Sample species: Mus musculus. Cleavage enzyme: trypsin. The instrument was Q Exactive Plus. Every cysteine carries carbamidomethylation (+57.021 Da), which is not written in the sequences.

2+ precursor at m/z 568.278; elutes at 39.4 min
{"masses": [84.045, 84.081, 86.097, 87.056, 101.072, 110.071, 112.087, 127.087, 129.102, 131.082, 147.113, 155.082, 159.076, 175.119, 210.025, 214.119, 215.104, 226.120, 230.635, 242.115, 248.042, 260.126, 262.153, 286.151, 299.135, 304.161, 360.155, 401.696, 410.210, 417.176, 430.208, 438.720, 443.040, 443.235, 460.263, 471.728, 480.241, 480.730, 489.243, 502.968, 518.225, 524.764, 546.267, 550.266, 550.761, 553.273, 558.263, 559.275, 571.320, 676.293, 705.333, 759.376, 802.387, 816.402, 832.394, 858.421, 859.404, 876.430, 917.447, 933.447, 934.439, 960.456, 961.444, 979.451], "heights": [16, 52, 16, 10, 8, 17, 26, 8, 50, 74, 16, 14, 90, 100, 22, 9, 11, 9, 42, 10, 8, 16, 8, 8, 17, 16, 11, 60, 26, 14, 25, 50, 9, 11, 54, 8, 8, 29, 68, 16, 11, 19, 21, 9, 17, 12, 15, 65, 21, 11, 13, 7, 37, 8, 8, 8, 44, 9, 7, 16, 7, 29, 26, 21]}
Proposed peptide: SATGPFDRER
Certainty: 99%
Other candidates: none in contention
Elemental formula: C47H74N16O17
Bond coverage: 7 of 9
Species: Mus musculus
Stretches of unproven order: P5-D7
Identified fragments: 175.12 = y1 | 304.16 = y2 | 460.26 = y3 | 410.21 = y6++ | 876.43 = y7 | 438.72 = y7++ | 489.24 = y8++ | 524.76 = y9++ | 159.08 = b2 | 260.13 = b3 | 676.29 = b7 | 832.39 = b8 | 961.44 = b9 | 286.15 = y2-H2O | 443.24 = y3-NH3 | 558.26 = y4-NH3 | 705.33 = y5-NH3 | 802.39 = y6-NH3 | 401.70 = y6-NH3++ | 858.42 = y7-H2O | 859.40 = y7-NH3 | 430.21 = y7-NH3++ | 960.46 = y8-NH3 | 480.24 = y8-H2O++ | 480.73 = y8-NH3++ | 242.12 = b3-H2O | 299.14 = b4-H2O | 131.08 = a2 | 933.45 = a9 | 559.28 = p-H2O++ | 127.09 = internal-GP-CO | 155.08 = internal-GP | 360.16 = internal-PFD | 417.18 = internal-GPFD | 84.05 = imm E-H2O | 112.09 = imm R-NH3